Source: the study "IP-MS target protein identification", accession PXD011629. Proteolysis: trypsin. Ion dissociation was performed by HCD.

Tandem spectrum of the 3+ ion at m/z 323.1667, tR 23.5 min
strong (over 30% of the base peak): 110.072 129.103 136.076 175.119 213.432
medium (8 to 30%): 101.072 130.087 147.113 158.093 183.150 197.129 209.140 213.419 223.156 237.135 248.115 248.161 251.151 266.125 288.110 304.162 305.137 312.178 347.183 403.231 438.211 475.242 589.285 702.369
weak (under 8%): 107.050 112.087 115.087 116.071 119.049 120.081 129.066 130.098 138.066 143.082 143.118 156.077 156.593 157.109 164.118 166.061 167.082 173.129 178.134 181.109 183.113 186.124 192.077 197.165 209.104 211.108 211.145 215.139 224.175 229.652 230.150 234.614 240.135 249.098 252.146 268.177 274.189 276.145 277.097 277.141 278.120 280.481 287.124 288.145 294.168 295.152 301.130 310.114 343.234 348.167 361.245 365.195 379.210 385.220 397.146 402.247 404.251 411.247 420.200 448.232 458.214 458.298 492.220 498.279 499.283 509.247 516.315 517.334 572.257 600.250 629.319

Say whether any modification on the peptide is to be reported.
No, there is none to report.

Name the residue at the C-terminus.
R, that is, arginine.

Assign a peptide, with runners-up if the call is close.
GAHLNYHR (confident)

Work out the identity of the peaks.
ion	m/z
Imm-H	110.072
y1	175.119
Imm-Y	136.076
y2	312.178
y4	589.285
b3	266.125
internal HL	251.151
internal HL-CO	223.156
y7³⁺	304.162
y5	702.369
a2	101.072
b3-H2O	248.115
y3	475.242
y1-NH3	158.093
internal AH	209.104
b2	129.066
Imm-R-NH3	112.087
y4-NH3	572.257
y2²⁺	156.593
internal AH-CO	181.109
y1-H2O	157.109
y2-NH3	295.152
y3-NH3	458.214
b4	379.210
y6³⁺	280.481
internal YH	301.130
internal HLN	365.195
y2-H2O	294.168